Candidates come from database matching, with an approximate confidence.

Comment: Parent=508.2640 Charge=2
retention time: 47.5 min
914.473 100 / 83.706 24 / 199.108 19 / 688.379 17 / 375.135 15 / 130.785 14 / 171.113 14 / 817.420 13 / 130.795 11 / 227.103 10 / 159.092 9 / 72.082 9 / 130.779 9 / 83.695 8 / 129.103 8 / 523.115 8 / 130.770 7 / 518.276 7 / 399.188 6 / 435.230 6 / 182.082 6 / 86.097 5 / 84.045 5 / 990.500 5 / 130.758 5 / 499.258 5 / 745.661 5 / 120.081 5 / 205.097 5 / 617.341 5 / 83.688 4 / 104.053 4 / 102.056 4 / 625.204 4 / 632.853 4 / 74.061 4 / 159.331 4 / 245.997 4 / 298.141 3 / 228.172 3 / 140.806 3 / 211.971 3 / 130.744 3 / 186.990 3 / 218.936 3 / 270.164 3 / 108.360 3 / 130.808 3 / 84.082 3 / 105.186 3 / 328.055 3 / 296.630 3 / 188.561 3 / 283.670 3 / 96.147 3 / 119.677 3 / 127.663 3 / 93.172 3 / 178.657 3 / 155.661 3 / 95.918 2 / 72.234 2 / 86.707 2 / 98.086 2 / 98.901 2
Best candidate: TPEAVKANW
Confidence: 99%
Not ruled out: none close
Elemental formula: C46H70N12O14
Monoisotopic mass: 1014.5134 Da
Precursor error: +0.0 ppm
Explained intensity: 51%
Backbone bonds with an ion: 6 of 8
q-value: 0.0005
Protein match: Peroxisomal multifunctional enzyme type 2 (HSD17B4, P51659)
Species: Homo sapiens
Precursor neutral mass: 1014.513 Da
Order not fixed by the main ion series: K6-N8
Identified fragments: 72.082 -> immonium V, 74.061 -> a1, 84.045 -> immonium E-H2O, 84.082 -> immonium K-NH3, 102.056 -> immonium E, 159.092 -> immonium W, 171.113 -> a2, 199.108 -> b2, 205.097 -> y1, 227.103 -> PE internal, 228.172 -> VK internal, 298.141 -> PEA internal, 399.188 -> b4, 499.258 -> precursor-H2O²⁺, 518.276 -> y4, 617.341 -> y5, 688.379 -> y6, 817.420 -> y7, 914.473 -> y8

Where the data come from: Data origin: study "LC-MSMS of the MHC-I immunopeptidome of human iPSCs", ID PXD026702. The sample comes from Homo sapiens. Note that the peptides were measured with no protease digestion. Recorded on Q Exactive HF.